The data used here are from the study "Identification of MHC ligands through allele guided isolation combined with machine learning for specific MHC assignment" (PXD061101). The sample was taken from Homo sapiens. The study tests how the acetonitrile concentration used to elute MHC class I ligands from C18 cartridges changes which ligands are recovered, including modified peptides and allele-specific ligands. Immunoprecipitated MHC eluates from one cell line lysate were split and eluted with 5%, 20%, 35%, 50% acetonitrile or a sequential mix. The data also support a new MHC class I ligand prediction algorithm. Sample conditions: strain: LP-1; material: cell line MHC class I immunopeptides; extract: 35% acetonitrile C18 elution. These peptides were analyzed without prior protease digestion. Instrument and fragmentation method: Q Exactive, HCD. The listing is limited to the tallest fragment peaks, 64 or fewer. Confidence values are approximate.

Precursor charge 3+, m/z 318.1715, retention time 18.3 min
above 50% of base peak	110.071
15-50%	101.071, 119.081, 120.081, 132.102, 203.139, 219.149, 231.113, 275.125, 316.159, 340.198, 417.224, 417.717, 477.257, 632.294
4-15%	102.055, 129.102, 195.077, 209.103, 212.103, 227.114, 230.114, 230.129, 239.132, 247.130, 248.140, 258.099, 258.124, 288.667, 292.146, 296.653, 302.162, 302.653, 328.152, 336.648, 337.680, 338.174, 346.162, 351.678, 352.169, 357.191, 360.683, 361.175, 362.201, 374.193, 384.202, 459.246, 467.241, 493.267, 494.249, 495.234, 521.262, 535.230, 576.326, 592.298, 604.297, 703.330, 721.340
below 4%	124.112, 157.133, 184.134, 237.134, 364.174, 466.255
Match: TQFVHHAL 99%
Mods: none; Formula: C44H65N13O11; Calculated monoisotopic mass: 951.4926 Da; Precursor error: +0.0 ppm; Intensity explained: 56%; Bonds covered: 6 of 7; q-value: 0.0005; Neutral mass: 951.493 Da; Residues whose order the peaks leave open: T1-Q2
Fragment annotation: 101.071 = imm(Q); 110.071 = imm(H); 120.081 = imm(F); 132.102 = y1; 203.139 = y2; 209.103 = internal HA; 212.103 = b2-H2O; 230.114 = b2; 237.134 = internal VH; 239.132 = y4^2; 247.130 = internal HH-CO; 275.125 = internal HH; 288.667 = y5^2; 340.198 = y3; 346.162 = internal HHA; 362.201 = y6^2; 374.193 = internal VHH; 384.202 = internal FVH; 417.717 = y7-NH3^2; 459.246 = y4-H2O; 477.257 = y4; 521.262 = internal FVHH; 576.326 = y5